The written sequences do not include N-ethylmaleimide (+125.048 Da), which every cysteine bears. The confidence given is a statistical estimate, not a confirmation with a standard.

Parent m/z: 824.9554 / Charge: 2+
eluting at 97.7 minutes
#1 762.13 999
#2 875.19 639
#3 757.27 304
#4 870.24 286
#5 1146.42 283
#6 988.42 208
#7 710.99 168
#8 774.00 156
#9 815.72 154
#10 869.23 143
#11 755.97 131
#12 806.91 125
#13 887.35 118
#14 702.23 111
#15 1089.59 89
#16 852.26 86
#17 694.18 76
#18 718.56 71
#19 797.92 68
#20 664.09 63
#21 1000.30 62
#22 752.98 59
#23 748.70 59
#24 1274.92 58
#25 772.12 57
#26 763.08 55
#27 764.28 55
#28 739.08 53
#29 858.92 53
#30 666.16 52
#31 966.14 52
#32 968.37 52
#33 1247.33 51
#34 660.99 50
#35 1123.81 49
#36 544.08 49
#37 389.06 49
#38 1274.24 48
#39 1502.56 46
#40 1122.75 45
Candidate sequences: {"LNFQGTLLPTQAFAK": "firm"}
Mods: none
Calculated mass: 1647.8984 Da
Matched intensity: 71%
Backbone bonds with an ion: 7 of 14
Neutral mass: 1647.896 Da
Matched peaks: b(6) at 660.99, y(13)-18^2 at 702.23, y(13)^2 at 710.99, b(7)-17 at 757.27, y(7) at 762.13, y(7)+i at 763.08, b(7) at 774.00, parent-18^2 at 815.72, b(8)-18 at 869.23, b(8)-17 at 870.24, y(8) at 875.19, b(8) at 887.35, y(9) at 988.42, y(10) at 1089.59, y(11) at 1146.42, b(14) at 1502.56

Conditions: Proteolysis was carried out with trypsin. Instrument: Orbitrap Fusion Lumos, CID. Fragment tolerance: 0.5 m/z.